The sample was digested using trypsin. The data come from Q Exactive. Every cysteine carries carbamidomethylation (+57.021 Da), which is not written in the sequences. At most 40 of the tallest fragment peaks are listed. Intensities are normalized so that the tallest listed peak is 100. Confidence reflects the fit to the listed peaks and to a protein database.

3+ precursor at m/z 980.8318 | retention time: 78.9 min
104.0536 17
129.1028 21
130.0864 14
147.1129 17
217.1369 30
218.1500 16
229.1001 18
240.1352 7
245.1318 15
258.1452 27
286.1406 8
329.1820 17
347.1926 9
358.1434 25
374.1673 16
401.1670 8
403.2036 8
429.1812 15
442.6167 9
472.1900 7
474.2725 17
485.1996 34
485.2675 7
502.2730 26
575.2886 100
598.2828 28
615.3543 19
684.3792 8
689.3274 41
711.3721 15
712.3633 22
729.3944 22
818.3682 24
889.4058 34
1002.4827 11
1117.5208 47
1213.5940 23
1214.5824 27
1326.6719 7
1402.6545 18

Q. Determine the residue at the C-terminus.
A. Lysine, written K.

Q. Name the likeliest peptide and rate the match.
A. {"MITGVLNPDSGQILVDGIDIAENPMEAK": "confident"}

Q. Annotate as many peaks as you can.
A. 104.0536 imm. M | 129.1028 y1-H2O+ | 130.0864 y1-NH3+ | 147.1129 y1+ | 217.1369 a2+ | 218.1500 y2+ | 229.1001 int PM | 240.1352 int TGV-H2O | 245.1318 b2+ | 258.1452 int TGV | 286.1406 int DGI | 329.1820 y3-H2O+ | 347.1926 y3+ | 358.1434 int PME | 401.1670 int DGID | 403.2036 b4+ | 429.1812 int PMEA | 474.2725 a5+ | 485.1996 int PDSGQ | 502.2730 b5+ | 575.2886 y5+ | 598.2828 int PDSGQI | 615.3543 b6+ | 689.3274 y6+ | 712.3633 b7-NH3+ | 729.3944 b7+ | 818.3682 y7+ | 889.4058 y8+ | 1002.4827 y9+ | 1117.5208 y10+ | 1213.5940 b12+ | 1326.6719 b13+ | 1402.6545 y13+

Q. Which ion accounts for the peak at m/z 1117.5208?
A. m/z 1117.5208 is labelled y10+, which refers to the last 10 residues (DIAENPMEAK), charge 1+.